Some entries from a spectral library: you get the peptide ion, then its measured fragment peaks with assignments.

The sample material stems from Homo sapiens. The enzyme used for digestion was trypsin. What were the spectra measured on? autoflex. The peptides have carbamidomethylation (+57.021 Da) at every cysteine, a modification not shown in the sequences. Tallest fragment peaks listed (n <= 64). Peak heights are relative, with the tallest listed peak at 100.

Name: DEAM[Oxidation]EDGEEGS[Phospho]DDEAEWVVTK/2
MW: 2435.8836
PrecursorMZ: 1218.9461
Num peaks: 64
219.0793 18 internal AM[Oxidation]
245.0776 39 b(2)
248.1606 30 y(2)
316.1122 28 b(3)
330.1092 14 internal EAM[Oxidation]-H2O
347.2276 47 y(3)
348.1215 28 internal EAM[Oxidation]
392.1153 22
445.1417 13 b(4)-H2O
446.2986 43 y(4)
463.1487 65 b(4)
574.1791 12 b(5)-H2O
592.1888 100 b(5)
594.1833 29
627.2900 13
632.3765 85 y(5)
633.3718 31
635.7227 15
675.1960 13
693.3414 11
707.2102 13
707.2228 26 b(6)
714.3436 11
723.8327 11 y(13)-H3PO4^2
745.3874 11
760.2649 12
761.4116 62 y(6)
764.2389 22 b(7)
778.2485 32
782.3628 15
832.4498 31 y(7)
836.4376 11
837.8298 13
893.2798 18 b(8)
893.3190 11
894.2849 29
923.8571 15
961.4894 28 y(8)
987.8770 16 y(17)^2
989.3029 11
997.2831 11
1003.4107 18
1005.3055 16
1012.8804 16
1014.9225 11
1022.3179 21 b(9)
1022.3394 14
1039.4124 16
1048.4237 26
1072.4336 11
1120.4457 12
1137.9565 18
1151.9409 17
1161.4475 23 y(20)^2
1169.4500 11
1169.9526 36 p-H3PO4^2
1169.9789 14
1178.9451 17
1186.9323 13
1186.9509 14 p-CH4SO^2
1201.4232 13
1317.5931 16 y(12)-H3PO4
1358.5520 18 y(11)
1415.6023 13
Chance of being right: 99%

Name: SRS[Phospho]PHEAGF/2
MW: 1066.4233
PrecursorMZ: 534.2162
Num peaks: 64
237.1015 5
260.1414 9
269.1482 4
274.1353 6 b(5)-H3PO4^2
300.6214 5
304.1382 11
309.1286 16
314.6218 5
321.6396 5
323.1324 4 b(5)^2
324.1286 4
324.6571 5
338.6657 6 b(6)-H3PO4^2
348.1613 4
373.6508 6
374.1755 6 b(7)-H3PO4^2
374.6806 7
375.1741 4
378.6443 5 b(6)-H2O^2
387.6490 31 b(6)^2
388.1639 24
398.2159 4
399.6685 6
402.6862 17 b(8)-H3PO4^2
405.1753 4 y(4)-H2O
410.2083 6 b(4)-H3PO4
411.1373 21 b(3)
411.2059 4
411.7019 5
417.1714 6
421.2025 4
423.1663 46 b(7)^2
435.7307 4
441.1649 5
451.6785 17 b(8)^2
460.6812 11
462.2235 4
471.2340 11
484.6895 5
485.2298 100 p-H3PO4^2
485.7425 4
492.2115 5
494.2355 7
501.2220 5
511.7349 4
525.2094 22 p-H2O^2
547.2741 13 b(5)-H3PO4
560.2431 7 y(5)
599.7812 4
616.3535 4
617.2390 4
618.2642 8
634.3710 5
635.3568 5
645.2468 17 b(5)
657.3004 22 y(6)
676.3171 15 b(6)-H3PO4
716.2803 4
719.3564 5
727.3203 4
736.8321 4
774.2844 8 b(6)
824.3049 9 y(7)
845.3162 8 b(7)
Chance of being right: 90%
Competing matches: S[Phospho]RSPHEAGF (prob. 5%)

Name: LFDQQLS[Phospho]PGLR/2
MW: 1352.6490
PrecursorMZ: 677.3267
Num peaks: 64
260.1936 9
261.1605 12 b(2)
300.1238 8
343.1252 9
372.1885 9
376.1851 31 b(3)
377.1981 15
394.2214 7
442.2739 100 y(4)
450.2007 9
457.1835 8
477.2545 11
489.7417 15 y(8)^2
501.2054 11
508.7486 14
511.2947 26 y(5)-H3PO4
519.2188 8 internal FDQQ
521.2745 14
548.2563 11
555.2789 8
571.8036 15 y(10)-H3PO4^2
572.2888 8
575.7360 9
589.2681 8
591.2634 8 y(5)-H2O
609.2701 63 y(5)
611.3152 9
617.2742 9
619.3377 9
619.7932 8
620.7855 16 y(10)^2
624.3812 93 y(6)-H3PO4
628.3386 58 p-H3PO4^2
629.3263 16
632.3038 42 b(5)
632.9770 8
637.3347 8
664.8561 8
668.8235 31 p-NH3^2
669.3098 8
717.3853 18
722.3568 63 y(6)
735.4220 11
745.3819 15 b(6)
752.4390 30 y(7)-H3PO4
753.4332 20
796.4023 9
797.3954 8
833.3804 25 y(7)-NH3
846.4481 12
850.4062 22
850.4291 10 y(7)
866.4929 9
880.4996 26 y(8)-H3PO4
898.5252 9
917.4788 8
961.4378 18 y(8)-NH3
962.4648 8
978.4865 12 y(8)
995.5215 45 y(9)-H3PO4
1013.5308 11
1077.4833 16
1093.5034 77 y(9)
1095.4893 14
Chance of being right: 99%